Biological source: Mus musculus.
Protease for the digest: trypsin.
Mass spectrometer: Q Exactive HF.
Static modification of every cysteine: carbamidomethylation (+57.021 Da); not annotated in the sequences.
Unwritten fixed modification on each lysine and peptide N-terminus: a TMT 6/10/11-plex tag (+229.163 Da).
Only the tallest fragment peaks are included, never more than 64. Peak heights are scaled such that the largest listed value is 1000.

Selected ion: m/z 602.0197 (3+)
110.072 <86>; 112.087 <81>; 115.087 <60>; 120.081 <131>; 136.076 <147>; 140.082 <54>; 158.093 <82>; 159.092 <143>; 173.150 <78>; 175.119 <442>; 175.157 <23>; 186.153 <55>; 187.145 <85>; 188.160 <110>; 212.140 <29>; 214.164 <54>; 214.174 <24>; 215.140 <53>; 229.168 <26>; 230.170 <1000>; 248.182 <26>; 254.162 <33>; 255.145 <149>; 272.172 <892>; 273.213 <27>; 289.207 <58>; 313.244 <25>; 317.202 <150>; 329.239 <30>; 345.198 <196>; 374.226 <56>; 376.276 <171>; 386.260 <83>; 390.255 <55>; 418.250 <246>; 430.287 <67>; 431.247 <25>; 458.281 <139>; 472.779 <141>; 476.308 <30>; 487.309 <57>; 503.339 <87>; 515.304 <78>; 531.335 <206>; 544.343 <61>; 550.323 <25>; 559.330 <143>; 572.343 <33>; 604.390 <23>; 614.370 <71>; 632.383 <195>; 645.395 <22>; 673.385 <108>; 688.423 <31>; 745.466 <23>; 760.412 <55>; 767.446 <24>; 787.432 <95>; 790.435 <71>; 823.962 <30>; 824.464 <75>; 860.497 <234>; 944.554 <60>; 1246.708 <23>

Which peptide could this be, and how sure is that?
STITLDWKEPR
ID confidence: 0.99

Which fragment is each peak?
| m/z | ion |
|---|---|
| 175.119 | y1 |
| 272.172 | y2 |
| 944.554 | y5 |
| 472.779 | y5^2+ |
| 317.202 | b1 |
| 418.250 | b2 |
| 531.335 | b3 |
| 632.383 | b4 |
| 745.466 | b5 |
| 860.497 | b6 |
| 158.093 | y1-17 |
| 254.162 | y2-18 |
| 255.145 | y2-17 |
| 614.370 | b4-18 |
| 289.207 | a1 |
| 390.255 | a2 |
| 503.339 | a3 |
| 604.390 | a4 |
| 187.145 | TI-28 internal |
| 215.140 | TI internal |
| 487.309 | KE internal |
| 544.343 | WK internal |
| 673.385 | WKE internal |
| 112.087 | immonium R-17 |
| 159.092 | immonium W |
| 230.170 | whole tag |

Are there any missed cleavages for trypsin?
1 left uncut: after K8.